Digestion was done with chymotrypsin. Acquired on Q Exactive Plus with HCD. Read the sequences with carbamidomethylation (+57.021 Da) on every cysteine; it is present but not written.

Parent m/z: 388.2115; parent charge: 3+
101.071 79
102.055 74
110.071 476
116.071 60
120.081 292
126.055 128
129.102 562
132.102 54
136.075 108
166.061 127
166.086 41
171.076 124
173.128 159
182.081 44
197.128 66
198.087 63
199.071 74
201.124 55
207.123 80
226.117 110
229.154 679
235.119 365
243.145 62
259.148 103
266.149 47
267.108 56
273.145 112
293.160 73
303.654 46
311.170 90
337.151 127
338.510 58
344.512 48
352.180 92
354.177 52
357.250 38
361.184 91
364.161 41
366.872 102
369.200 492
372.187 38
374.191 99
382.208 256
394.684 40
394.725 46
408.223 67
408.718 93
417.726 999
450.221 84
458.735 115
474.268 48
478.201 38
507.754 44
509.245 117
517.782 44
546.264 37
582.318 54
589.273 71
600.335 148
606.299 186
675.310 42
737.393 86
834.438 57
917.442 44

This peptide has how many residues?
The peptide has 10 residues.

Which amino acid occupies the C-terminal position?
It is leucine or isoleucine (L/I).

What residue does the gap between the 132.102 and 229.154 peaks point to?
The spacing of 97.052 matches proline (P), whose residue mass is 97.053.

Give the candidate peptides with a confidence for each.
* QSLPHENKPL	0.99

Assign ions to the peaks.
y1 at 132.10, y2 at 229.15, y3 at 357.25, y5 at 600.34, y6 at 737.39, y6 2+ at 369.20, y7 at 834.44, y7 2+ at 417.73, y8 2+ at 474.27, y9 2+ at 517.78, y5-H2O at 582.32, y7-H2O 2+ at 408.72, b2-H2O at 198.09, b2-NH3 at 199.07, b3-H2O at 311.17, b4-H2O at 408.22, b5-NH3 at 546.26, b5-H2O 2+ at 273.15, b6-NH3 at 675.31, b7-H2O 2+ at 394.68, b8-NH3 at 917.44, b8-H2O 2+ at 458.74, b9-NH3 2+ at 507.75, a1 at 101.07, p-H2O 3+ at 382.21, internal SL-CO at 173.13, internal SL at 201.12, internal PH-CO at 207.12, internal PH at 235.12, internal NK at 243.15, internal HE at 267.11, internal ENK-H2O at 354.18, internal PHE at 364.16, internal ENK at 372.19, internal PHEN at 478.20, internal HENK at 509.25, internal PHENK at 606.30, imm E at 102.06, imm H at 110.07